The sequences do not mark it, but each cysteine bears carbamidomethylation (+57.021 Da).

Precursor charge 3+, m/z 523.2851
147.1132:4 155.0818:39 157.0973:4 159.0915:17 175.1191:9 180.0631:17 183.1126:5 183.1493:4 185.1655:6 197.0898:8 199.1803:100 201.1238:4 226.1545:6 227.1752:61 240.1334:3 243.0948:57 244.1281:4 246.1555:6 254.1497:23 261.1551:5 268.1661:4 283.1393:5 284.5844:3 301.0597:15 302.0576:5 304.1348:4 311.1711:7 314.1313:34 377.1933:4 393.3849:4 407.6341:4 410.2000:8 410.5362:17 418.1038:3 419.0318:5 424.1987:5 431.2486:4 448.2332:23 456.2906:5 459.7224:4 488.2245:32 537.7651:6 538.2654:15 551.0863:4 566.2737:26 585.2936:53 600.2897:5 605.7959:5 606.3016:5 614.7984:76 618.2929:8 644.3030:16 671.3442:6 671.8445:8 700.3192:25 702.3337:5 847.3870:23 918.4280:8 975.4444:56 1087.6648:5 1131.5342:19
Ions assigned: y1 +R (175.1191); y2 +A (246.1555); y3 +M (377.1933); y4 +A (448.2332); y5 +H (585.2936); y6 +D (700.3192); y7 +F (847.3870); y7++ (424.1987); y8 +A (918.4280); y8++ (459.7224); y9 +G (975.4444); y9++ (488.2245); y10++ +V (537.7651); y11 +G (1131.5342); y11++ (566.2737); y12++ +P (614.7984); y12+++ (410.2000); y13++ +L (671.3442); b2 +II (227.1752); y12-H2O++ (605.7959); a2 (199.1803); internal PG (155.0818); internal GV (157.0973); internal PGV (254.1497); internal LPG (268.1661); internal PGVG (311.1711); y12-H2O++ 13C (606.3016); y13++ 13C (671.8445)
Proposed sequence: IILPGVGAFDHAMAR [99%]
Modified residues: none | Chemical formula: C71H114N20O18S | Error: -0.4 ppm | Intensity explained: 68% | Bond coverage: 13 of 14 | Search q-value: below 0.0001 | Protein: Imidazole glycerol phosphate synthase subunit HisH (hisH, P60597) | Precursor neutral mass: 1566.833 Da | Stretches of unproven order: none

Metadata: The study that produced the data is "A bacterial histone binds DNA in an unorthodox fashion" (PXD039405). Experimental condition: organism: Bdellovibrio bacteriovorus; material: cells; extract: whole cell extract; method: Q Exactive, HCD, 120 min gradient. Digestion protease: trypsin. Fragmentation | HCD.